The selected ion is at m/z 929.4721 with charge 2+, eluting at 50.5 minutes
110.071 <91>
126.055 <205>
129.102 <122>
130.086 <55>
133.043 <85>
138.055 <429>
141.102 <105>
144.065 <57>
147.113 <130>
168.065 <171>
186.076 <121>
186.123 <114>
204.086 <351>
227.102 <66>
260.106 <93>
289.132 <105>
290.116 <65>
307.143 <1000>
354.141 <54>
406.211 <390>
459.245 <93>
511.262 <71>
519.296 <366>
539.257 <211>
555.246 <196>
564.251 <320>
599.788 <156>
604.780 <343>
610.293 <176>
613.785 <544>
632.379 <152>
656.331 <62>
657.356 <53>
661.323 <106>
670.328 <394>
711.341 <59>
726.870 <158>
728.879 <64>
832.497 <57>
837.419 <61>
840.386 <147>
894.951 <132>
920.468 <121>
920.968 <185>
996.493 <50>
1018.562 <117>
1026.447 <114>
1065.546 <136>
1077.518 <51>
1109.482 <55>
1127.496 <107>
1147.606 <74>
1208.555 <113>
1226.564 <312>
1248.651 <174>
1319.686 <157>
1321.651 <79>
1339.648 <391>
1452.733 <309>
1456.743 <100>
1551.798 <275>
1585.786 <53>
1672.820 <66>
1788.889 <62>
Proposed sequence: K(+57.02)SEHATEGETVILVC(+57.02)K
Probability: 60%
Alternatives: (+57.02)-KSEHATEGETVILVC(+57.02)K (prob. 30%)
The doubt is over which residue is modified.
Observed mass: 1856.930 Da
Assignments (best match):
307.14	y2
613.79	b11^2
670.33	b12^2
1339.65	b12
406.21	y3
519.30	y4
604.78	b11-18^2
564.25	b10^2
1226.56	b11
1452.73	b13
1551.80	b14
539.26	b4
555.25	b10-18^2
920.97	precursor-18^2 13C
610.29	b5
1248.65	y11
726.87	b13^2
1319.69	y12
632.38	y5
840.39	b7
147.11	y1
129.10	y1-18
920.47	precursor-18^2
1018.56	y9
1026.45	b9
1208.56	b11-18
1127.50	b10
661.32	b12-18^2
289.13	y2-18
1456.74	y13
260.11	internal-VC(+57.02)
110.07	immonium H
133.04	immonium C(cam)
1147.61	y10
511.26	a4
1672.82	y15
290.12	y2-17
728.88	y13^2
711.34	b6
832.50	y7
1109.48	b10-18
130.09	y1-17
354.14	internal-SEH
1585.79	y14

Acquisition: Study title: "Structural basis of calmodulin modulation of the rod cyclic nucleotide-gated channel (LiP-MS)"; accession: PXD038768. This sample is of Bos taurus origin. Experimental condition: material: rod outer segment membranes. Protein cleavage by trypsin. How were the spectra acquired? On Orbitrap Exploris 480, using HCD.